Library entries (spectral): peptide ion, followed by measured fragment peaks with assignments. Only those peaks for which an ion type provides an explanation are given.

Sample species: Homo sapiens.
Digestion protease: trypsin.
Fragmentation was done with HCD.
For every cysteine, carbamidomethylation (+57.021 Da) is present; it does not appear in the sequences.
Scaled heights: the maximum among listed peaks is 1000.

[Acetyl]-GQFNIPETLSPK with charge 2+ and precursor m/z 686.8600
120.081 166 [immonium F]
129.102 62 [y1-H2O]
147.113 75 [y1]
200.103 67 [a2]
228.098 645 [b2]
244.165 126 [y2]
262.119 74 [internal FN]
331.198 195 [y3]
347.171 67 [a3]
375.165 224 [b3]
390.177 28 [internal QFN]
489.209 215 [b4]
528.267 78 [internal PETLS]
545.330 29 [y5]
602.296 334 [b5]
753.419 33 [y7-H2O]
771.425 1000 [y7]
884.508 103 [y8]
998.551 156 [y9]
1145.621 70 [y10]
Estimated probability: 0.99

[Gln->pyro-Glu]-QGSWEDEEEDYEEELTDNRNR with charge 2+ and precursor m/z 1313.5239
159.092 63 [immonium W]
175.119 122 [y1]
289.160 39 [y2]
442.172 208 [b4]
542.280 120 [y4-NH3]
559.307 667 [y4]
571.213 172 [b5]
674.337 42 [y5]
686.245 57 [b6]
719.833 1000 [y11²⁺]
758.356 47 [y6-NH3]
777.352 115 [y12²⁺]
815.279 111 [b7]
871.444 60 [y7-NH3]
888.471 46 [y7]
906.401 54 [y14²⁺]
944.330 56 [b8]
961.903 42 [y15-H2O²⁺]
962.411 129 [y15-NH3²⁺]
970.912 629 [y15²⁺]
1000.500 55 [y8-NH3]
1028.421 149 [y16²⁺]
1304.539 246 [parent-H2O²⁺]
1305.021 557 [parent-NH3²⁺]
1438.661 64 [y11]
Estimated probability: 0.99

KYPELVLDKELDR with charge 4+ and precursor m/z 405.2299
175.120 320 [y1]
185.166 260 [internal LV-CO]
199.109 74 [internal PE-CO]
213.161 93 [internal LV]
227.104 280 [internal PE]
244.131 91 [internal DK]
290.148 74 [y2]
292.168 104 [b2]
322.177 165 [y5-NH3²⁺]
330.690 394 [y5²⁺]
340.189 325 [internal PEL]
379.198 65 [y6-H2O²⁺]
388.203 500 [y6²⁺]
389.219 97 [b3]
390.168 74 [internal YPE]
403.233 302 [y3]
435.741 113 [y7-H2O²⁺]
444.746 1000 [y7²⁺]
486.259 67 [internal LDKE]
494.281 427 [y8²⁺]
501.236 83 [b4-NH3]
518.264 428 [b4]
532.276 652 [y4]
550.824 65 [y9²⁺]
603.354 122 [a5]
613.339 79 [b5-H2O]
614.325 135 [b5-NH3]
631.349 382 [b5]
660.372 400 [y5]
775.399 582 [y6]
888.485 116 [y7]
Estimated probability: 0.99